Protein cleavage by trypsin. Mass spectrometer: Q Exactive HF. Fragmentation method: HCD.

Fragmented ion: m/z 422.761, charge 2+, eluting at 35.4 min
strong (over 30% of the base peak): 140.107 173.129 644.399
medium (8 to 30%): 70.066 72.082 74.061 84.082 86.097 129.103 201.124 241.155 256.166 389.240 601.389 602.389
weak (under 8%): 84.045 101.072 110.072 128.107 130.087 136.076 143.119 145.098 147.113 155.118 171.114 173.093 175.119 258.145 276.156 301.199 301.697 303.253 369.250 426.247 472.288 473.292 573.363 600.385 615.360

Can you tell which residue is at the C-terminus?
K (lysine).

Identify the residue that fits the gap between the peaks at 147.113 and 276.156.
The gap amounts to 129.043; the matching residue is glutamate (E) at residue mass 129.043.

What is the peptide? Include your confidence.
TVAK[Propionyl]LEK
Chance of being right: 90%

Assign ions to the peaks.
[(72.08, "V immonium"), (74.06, "a1"), (84.05, "E-H2O immonium"), (84.08, "K-NH3 immonium"), (86.10, "L/I immonium"), (129.10, "y1-H2O"), (130.09, "y1-NH3"), (143.12, "int. VA-CO"), (147.11, "y1"), (171.11, "int. VA"), (173.13, "a2"), (201.12, "b2"), (256.17, "int. AK[Propionyl]"), (258.15, "y2-H2O"), (276.16, "y2"), (369.25, "int. AK[Propionyl]L"), (389.24, "y3"), (573.36, "y4"), (644.40, "y5")]